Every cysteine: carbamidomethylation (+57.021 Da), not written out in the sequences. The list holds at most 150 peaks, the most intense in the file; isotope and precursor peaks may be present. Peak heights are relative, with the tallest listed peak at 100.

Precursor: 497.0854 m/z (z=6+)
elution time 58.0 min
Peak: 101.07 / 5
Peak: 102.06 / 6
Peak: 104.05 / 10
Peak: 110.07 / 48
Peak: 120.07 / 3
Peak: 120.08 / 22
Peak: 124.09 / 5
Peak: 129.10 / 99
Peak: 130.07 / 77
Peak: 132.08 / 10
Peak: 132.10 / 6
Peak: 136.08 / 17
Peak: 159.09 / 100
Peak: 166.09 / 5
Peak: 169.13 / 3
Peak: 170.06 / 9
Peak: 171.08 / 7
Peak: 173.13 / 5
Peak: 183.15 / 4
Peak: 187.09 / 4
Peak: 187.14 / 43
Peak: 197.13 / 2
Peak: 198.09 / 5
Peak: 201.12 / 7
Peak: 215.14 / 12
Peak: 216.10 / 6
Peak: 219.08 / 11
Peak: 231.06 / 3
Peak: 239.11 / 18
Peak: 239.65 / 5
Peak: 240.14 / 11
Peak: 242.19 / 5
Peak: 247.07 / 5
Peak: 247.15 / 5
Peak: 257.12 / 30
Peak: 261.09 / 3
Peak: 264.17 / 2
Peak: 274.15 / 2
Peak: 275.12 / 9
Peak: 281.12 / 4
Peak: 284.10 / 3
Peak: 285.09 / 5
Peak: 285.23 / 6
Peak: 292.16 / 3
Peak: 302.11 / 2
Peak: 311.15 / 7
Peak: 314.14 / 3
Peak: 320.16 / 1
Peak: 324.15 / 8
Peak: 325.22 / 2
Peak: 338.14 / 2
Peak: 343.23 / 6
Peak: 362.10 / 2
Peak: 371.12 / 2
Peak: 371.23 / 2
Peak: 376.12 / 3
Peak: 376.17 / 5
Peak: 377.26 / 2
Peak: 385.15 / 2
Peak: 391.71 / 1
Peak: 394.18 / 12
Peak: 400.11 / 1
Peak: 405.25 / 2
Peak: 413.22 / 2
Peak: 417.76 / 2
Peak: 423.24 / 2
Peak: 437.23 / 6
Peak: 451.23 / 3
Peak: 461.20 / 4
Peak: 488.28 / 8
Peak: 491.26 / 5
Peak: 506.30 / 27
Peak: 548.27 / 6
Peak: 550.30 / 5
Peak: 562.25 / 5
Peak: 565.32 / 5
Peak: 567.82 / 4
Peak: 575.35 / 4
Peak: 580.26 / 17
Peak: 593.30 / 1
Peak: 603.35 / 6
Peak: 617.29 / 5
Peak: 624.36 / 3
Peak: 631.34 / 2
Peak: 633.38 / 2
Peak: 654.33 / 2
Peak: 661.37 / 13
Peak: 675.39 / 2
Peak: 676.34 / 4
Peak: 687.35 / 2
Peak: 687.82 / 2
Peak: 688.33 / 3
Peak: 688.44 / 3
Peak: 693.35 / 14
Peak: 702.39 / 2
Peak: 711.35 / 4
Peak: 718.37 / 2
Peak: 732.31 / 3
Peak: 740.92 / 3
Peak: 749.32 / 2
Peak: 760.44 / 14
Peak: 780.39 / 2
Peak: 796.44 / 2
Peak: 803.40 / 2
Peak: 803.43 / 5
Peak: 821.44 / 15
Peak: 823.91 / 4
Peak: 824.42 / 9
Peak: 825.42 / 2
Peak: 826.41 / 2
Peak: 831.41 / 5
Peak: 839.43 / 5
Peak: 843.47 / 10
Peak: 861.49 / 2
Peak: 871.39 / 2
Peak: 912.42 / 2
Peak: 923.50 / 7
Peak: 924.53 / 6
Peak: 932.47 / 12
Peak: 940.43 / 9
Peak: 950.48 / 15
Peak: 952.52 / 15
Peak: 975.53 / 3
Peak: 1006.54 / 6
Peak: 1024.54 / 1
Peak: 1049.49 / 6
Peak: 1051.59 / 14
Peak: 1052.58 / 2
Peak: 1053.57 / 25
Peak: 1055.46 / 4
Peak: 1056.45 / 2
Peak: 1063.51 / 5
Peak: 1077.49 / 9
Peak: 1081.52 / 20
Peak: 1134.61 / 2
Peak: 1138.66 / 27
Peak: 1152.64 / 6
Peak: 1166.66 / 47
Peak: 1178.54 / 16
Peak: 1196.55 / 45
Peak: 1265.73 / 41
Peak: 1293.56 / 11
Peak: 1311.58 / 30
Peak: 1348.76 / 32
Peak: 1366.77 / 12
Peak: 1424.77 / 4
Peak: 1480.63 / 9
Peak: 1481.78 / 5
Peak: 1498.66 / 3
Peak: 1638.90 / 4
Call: TLKYPIEHGIITNWDDMEKIWHHT - very high
Modifications: none
Formula: C137H201N35O38S
Mass error: +3.2 ppm
Backbone bonds with an ion: 19 of 23
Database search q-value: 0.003
Observed mass: 2976.469 Da
Annotation: 159.09 imm. W; 110.07 imm. H; 1196.55 y9; 187.14 a2; 1265.73 b11; 1348.76 b12-H2O; 1311.58 y10; 257.12 y2; 506.30 b4; 1081.52 y8; 239.11 y2-H2O; 580.26 y4; 136.08 imm. Y; 1178.54 y9-H2O; 950.48 y7; 821.44 y6; 693.35 y5; 932.47 y7-H2O; 1366.77 b12; 215.14 b2; 394.18 y3; 1293.56 y10-H2O; 219.08 internal DM-CO; 104.05 imm. M; 1480.63 y11-NH3; 275.12 internal HH; 488.28 b4-H2O; 324.15 internal WH; 437.23 internal IWH; 102.06 y1-H2O; 1152.64 b10; 216.10 internal TN; 343.23 b3; 603.35 b5; 242.19 internal LK; 562.25 y4-H2O; 1063.51 y8-H2O; 565.32 internal KIWH; 198.09 internal TN-H2O; 376.17 y3-H2O; 247.07 internal DM; 803.43 y6-H2O; 461.20 internal WHH; 575.35 a5; 567.82 b10-H2O++; 231.06 internal DD; 292.16 internal KY; 376.12 internal DME; 261.09 internal ME; 120.07 y1; 624.36 b11-H2O++; 264.17 internal KY-CO; 197.13 b2-H2O; 749.32 y11++; 325.22 b3-H2O; 405.25 internal LKY; 371.23 internal EKI; 423.24 b7++; 362.10 internal DDM; 302.11 internal WD

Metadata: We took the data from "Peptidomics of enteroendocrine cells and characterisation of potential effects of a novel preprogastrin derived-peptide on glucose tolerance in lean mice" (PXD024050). This one is from Mus musculus. Which protease was used? None; the peptides were measured undigested. Measurements were performed with Q Exactive as the instrument.